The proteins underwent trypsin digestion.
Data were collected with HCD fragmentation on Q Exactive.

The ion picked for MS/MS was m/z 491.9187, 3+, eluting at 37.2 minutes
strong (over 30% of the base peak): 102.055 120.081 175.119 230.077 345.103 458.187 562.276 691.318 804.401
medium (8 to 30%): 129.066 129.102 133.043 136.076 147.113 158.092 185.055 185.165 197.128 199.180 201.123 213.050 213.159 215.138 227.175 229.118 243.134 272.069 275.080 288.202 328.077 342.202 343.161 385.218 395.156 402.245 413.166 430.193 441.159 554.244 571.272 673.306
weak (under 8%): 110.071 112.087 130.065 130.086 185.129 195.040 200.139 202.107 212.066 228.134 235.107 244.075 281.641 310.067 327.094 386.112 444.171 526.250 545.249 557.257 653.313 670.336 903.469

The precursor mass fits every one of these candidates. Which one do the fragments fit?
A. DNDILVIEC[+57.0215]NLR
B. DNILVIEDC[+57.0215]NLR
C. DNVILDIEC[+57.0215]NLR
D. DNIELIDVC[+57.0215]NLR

Option: A; peptide: DNDILVIEC[+57.0215]NLR. In terms of matched b and y ions, the counts are 13 for A, 7 for B, 9 for C and 7 for D.

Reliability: secure
What each peak is:
102.055: imm. E
112.087: imm. R-17
133.043: imm. C(cam)
158.092: y1-17
175.119: y1
185.165: int LV-28
199.180: int IL-28
200.139: int NL-28
201.123: int DI-28
212.066: b2-18
213.050: b2-17
213.159: int LV
215.138: int IE-28
227.175: int IL
228.134: int NL
229.118: int DI
230.077: b2
243.134: int IE
275.080: int C[+57.0215]N
281.641: y4^2
288.202: y2
327.094: b3-18
328.077: b3-17
342.202: int DIL
343.161: int NDI
345.103: b3
385.218: y3-17
402.245: y3
430.193: a4
441.159: b4-17
458.187: b4
545.249: y4-17
554.244: b5-17
562.276: y4
571.272: b5
653.313: b6-17
670.336: b6
673.306: y5-18
691.318: y5
804.401: y6
903.469: y7